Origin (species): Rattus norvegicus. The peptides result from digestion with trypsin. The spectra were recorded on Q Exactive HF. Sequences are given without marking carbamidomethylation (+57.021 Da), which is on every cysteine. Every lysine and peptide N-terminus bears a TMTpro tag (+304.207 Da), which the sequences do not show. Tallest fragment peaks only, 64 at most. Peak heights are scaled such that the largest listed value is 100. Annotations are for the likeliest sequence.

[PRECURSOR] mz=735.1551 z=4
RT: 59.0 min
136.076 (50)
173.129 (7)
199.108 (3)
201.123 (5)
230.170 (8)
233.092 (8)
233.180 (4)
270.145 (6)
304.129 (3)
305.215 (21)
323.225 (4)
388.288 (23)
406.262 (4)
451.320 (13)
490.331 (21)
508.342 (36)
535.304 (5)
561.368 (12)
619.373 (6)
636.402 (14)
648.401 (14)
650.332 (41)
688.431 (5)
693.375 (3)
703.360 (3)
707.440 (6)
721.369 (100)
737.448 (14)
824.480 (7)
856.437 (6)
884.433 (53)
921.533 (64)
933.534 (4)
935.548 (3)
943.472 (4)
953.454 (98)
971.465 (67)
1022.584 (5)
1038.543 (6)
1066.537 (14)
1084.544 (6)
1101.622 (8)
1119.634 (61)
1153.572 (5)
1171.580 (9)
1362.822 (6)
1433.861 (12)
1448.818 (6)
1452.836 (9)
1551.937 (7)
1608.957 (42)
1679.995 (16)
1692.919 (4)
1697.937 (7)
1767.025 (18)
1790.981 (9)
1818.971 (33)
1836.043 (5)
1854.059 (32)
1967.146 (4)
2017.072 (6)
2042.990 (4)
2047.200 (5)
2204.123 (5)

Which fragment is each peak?
451.320 [y1] | 508.342 [y2] | 636.402 [y3] | 737.448 [y4] | 824.480 [y5] | 921.533 [y6] | 1022.584 [y7] | 1119.634 [y8] | 1551.937 [y9] | 1608.957 [y10] | 1679.995 [y11] | 1767.025 [y12] | 1854.059 [y13] | 1967.146 [y14] | 406.262 [b1] | 535.304 [b2] | 650.332 [b3] | 721.369 [b4] | 884.433 [b5] | 971.465 [b6] | 1084.544 [b7] | 1171.580 [b8] | 1818.971 [b12] | 2017.072 [b14] | 490.331 [y2-H2O] | 619.373 [y3-NH3] | 1101.622 [y8-H2O] | 1836.043 [y13-H2O] | 703.360 [b4-H2O] | 953.454 [b6-H2O] | 1066.537 [b7-H2O] | 1153.572 [b8-H2O] | 693.375 [a4] | 856.437 [a5] | 943.472 [a6] | 1790.981 [a12] | 173.129 [int(SI-CO)] | 199.108 [int(PT)] | 201.123 [int(SI)] | 561.368 [int(AGK)] | 648.401 [int(SAGK)] | 688.431 [int(GKPT)] | 136.076 [immonium Y] | 305.215 [cleaved tag]

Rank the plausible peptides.
TEDAYSISSAGKPTPSTQGK
Chance of being right: 0.99

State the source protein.
Coiled coil domain containing 88A (Ccdc88a, A0ABK0LW68), residues 1763 to 1782.

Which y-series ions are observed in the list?
y1, y2, y3, y4, y5, y6, y7, y8, y9, y10, y11, y12, y13 and y14.